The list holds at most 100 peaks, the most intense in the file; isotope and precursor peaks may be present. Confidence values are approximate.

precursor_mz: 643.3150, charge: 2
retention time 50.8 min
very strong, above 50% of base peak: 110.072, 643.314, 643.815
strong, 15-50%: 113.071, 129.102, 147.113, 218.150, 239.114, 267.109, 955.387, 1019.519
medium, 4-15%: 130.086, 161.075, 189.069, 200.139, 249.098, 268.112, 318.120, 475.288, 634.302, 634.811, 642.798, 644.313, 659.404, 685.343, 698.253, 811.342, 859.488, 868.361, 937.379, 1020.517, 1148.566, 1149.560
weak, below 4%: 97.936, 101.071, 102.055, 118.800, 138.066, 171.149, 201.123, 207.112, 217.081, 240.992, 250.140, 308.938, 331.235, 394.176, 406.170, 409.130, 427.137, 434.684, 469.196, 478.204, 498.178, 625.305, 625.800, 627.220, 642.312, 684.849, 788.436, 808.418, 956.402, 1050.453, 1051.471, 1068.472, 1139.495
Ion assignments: 147.113 = y1 +K | 218.150 = y2 +A | 331.235 = y3 +I | 475.288 = y5 +GS | 659.404 = y7 +AL | 788.436 = y8 +E | 859.488 = y9 +A | 1019.519 = y10 +C[+57.0215] | 1148.566 = y11 +E | 267.109 = b2 +HE | 427.137 = b3 +C[+57.0215] | 498.178 = b4 +A | 627.220 = b5 +E | 698.253 = b6 +A | 811.342 = b7 +L | 406.170 = b7(2+) | 868.361 = b8 +G | 434.684 = b8(2+) | 955.387 = b9 +S | 478.204 = b9(2+) | 1068.472 = b10 +I | 1139.495 = b11 +A | 129.102 = y1-H2O | 130.086 = y1-NH3 | 200.139 = y2-H2O | 201.123 = y2-NH3 | 249.098 = b2-H2O | 409.130 = b3-H2O | 937.379 = b9-H2O | 469.196 = b9-H2O(2+) | 1050.453 = b10-H2O | 239.114 = a2 | 634.302 = prec-H2O(2+) | 643.314 = prec(2+) | 102.055 = imm E | 110.072 = imm H | 268.112 = b2 isotope | 643.815 = prec(2+) isotope | 644.313 = prec(2+) 2nd isotope | 1020.517 = y10 isotope | 1149.560 = y11 isotope
ID: HEC[+57.0215]AEALGSIAK
Certainty: confident, 99%
Elemental formula: C53H88N16O19S; Bonds covered: 11 of 11; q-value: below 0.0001; Precursor neutral mass: 1284.615 Da; Order taken from the database: none

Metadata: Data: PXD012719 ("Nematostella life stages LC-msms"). Derived from Nematostella vectensis. Protease for the digest: trypsin. Spectra were recorded on Q Exactive using HCD fragmentation.